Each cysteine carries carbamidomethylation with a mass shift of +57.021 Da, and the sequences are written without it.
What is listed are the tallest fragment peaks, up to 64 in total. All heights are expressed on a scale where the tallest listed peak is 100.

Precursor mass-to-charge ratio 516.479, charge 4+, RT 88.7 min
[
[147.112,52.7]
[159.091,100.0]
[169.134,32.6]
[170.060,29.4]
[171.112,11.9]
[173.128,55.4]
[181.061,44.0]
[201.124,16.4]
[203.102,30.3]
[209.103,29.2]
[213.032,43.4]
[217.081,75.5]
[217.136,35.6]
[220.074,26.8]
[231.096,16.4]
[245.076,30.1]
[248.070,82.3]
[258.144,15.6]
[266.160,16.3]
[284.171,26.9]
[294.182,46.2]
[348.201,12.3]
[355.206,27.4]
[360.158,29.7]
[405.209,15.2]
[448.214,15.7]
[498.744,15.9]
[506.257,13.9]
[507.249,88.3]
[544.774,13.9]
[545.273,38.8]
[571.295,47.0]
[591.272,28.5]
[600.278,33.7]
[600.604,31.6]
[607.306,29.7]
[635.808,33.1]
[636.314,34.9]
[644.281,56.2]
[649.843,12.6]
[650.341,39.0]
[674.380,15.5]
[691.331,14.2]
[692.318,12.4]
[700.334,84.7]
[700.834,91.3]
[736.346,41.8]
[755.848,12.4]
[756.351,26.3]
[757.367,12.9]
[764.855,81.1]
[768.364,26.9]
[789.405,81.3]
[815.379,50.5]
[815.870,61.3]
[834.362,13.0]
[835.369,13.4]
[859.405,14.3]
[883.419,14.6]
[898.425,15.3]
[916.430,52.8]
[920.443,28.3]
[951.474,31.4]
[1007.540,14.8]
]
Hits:
1) SCWTEEEDRIICEAHK, 0.99
Matched intensity: 39%
Bonds covered: 11 of 15
From protein: Myb-related protein B (MYBL2, P10244)
Location: 136-151
Taxon: Homo sapiens
Interpreted peaks: y1 (147.112) | imm(W) (159.091) | a2 (220.074) | b2 (248.070) | y2-H2O (266.160) | y2 (284.171) | y3 (355.206) | y9 2+ (571.295) | y10 2+ (635.808) | y10 2+ M+1 (636.314) | y5 (644.281) | y11-H2O 2+ (691.331) | y11 2+ (700.334) | y11 2+ M+1 (700.834) | y12-H2O 2+ (755.848) | y12-NH3 2+ (756.351) | y6 (757.367) | y12 2+ (764.855) | y13 2+ (815.379)

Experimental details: The sample was prepared from Homo sapiens. Experimental condition: strain: LoVo. The proteins had been digested by trypsin. Fragmentation type: HCD.